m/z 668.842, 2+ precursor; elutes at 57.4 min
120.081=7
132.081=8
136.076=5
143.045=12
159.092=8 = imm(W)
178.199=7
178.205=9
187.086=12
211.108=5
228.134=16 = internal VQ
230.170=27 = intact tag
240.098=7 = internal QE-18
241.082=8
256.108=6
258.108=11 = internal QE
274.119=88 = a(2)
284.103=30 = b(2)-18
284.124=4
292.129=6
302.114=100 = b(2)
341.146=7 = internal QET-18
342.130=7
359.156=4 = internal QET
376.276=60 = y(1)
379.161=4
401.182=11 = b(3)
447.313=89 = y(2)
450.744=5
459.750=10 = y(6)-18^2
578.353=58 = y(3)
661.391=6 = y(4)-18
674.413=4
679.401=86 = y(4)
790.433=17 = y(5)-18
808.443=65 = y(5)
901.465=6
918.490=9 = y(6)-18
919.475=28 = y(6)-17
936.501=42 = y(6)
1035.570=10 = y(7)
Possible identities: {"DWVQETMAK(tmt)": "almost certain, 99%"}
PTMs: a TMT 6/10/11-plex tag on K9
Share of listed intensity explained: 87%
From protein: Haptoglobin (Hp, Q61646)
Position in protein: 338-346
Observed mass: 1335.669 Da
Order not shown by the fragments: D1-W2

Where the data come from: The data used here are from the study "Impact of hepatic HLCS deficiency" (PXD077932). The sample is from Mus musculus. Conditions of this sample: run type: fraction series; material: liver; genotype: Hlcs floxed; time: 24 h fasted; tmt mix: eGFP-injected control and iCre-injected Hlcs liver knockout; fraction: 19. Peptides were produced with trypsin as the protease. The spectra come from Orbitrap Fusion Lumos, and fragmentation was by HCD.